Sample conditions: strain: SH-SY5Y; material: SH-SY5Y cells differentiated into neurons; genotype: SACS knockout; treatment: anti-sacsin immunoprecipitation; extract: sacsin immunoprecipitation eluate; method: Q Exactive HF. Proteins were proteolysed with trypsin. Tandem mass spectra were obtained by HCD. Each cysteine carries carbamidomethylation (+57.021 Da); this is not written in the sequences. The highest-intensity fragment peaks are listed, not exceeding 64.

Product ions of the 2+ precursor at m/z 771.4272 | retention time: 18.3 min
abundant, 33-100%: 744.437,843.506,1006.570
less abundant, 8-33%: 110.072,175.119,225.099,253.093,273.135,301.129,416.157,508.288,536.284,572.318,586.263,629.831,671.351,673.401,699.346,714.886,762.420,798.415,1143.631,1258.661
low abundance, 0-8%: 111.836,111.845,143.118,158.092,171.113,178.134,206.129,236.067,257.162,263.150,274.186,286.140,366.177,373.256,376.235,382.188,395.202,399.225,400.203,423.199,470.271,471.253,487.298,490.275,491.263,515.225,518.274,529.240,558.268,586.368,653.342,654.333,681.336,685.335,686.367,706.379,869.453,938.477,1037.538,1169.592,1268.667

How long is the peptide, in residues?
Residue count: 14.

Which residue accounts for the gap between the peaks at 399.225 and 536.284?
gap=137.059; residue=histidine (H); residue mass=137.059

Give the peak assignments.
y1+ +R (175.119), y2+ +V (274.186), y3+ +V (373.256), y4+ +N (487.298), y5+ +V (586.368), y6+ +S (673.401), y7+ +A (744.437), y8+ +V (843.506), y9+ +Y (1006.570), y10+ +H (1143.631), y10++ (572.318), y11+ +D (1258.661), y11++ (629.831), y12++ +I (686.367), y13++ +G (714.886), b2+ +LG (171.113), b4+ +ID (399.225), b5+ +H (536.284), b6+ +Y (699.346), b7+ +V (798.415), b8+ +A (869.453), b11+ +SVN (1169.592), b12+ +V (1268.667), y1-NH3+ (158.092), y2-NH3+ (257.162), y4-NH3+ (470.271), b5-H2O+ (518.274), b6-H2O+ (681.336), b9-H2O+ (938.477), b10-H2O+ (1037.538), a2+ (143.118), a5+ (508.288), a6+ (671.351), prec-H2O++ (762.420), DH-CO internal (225.099), DH internal (253.093), HY-CO internal (273.135), GID internal (286.140), HY internal (301.129), IDH internal (366.177), DHY internal (416.157), GIDH internal (423.199), DHYV internal (515.225), IDHY internal (529.240), immonium H (110.072)

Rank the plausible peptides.
LGIDHYVASVNVVR [almost certain]